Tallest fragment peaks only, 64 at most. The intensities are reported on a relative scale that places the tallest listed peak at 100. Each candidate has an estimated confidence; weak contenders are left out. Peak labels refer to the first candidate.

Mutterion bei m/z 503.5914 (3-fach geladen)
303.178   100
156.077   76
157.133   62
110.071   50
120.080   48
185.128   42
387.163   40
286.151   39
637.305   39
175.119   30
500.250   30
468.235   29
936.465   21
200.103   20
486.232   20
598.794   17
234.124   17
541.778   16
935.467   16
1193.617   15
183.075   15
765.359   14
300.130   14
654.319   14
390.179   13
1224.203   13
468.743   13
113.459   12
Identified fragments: imm H at 110.071, imm F at 120.080, y1 at 156.077, a2 at 157.133, b2 at 185.128, internal-AQ at 200.103, y3 at 300.130, y4 at 387.163, internal-QNF at 390.179, y9^2 at 468.235, y5 at 500.250, y10^2 at 541.778, y11^2 at 598.794, y6 at 637.305, y7 at 765.359, y9 at 935.467
Leading candidate: IAQNFGLQHLSSGH
Certainty: 99%
Formula: C66H101N21O20; Theoretical neutral mass: 1507.7532 Da; Precursor error: -0.5 ppm; Backbone bonds with an ion: 10 of 13; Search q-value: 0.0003; Source protein: Adenylate kinase 4, mitochondrial (AK4, P27144); Precursor neutral mass: 1507.752 Da; Stretches of unproven order: I1-A2, G6-L7, S12-G13

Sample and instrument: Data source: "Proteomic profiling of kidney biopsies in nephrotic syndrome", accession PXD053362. The sample was taken from Homo sapiens. Conditions of this sample: material: laser-microdissected kidney biopsy tissue (FFPE); clinical group: idiopathic nephrotic syndrome. Protease: trypsin. The peptide ions were fragmented by HCD; the mass spectrometer was Orbitrap Exploris 480.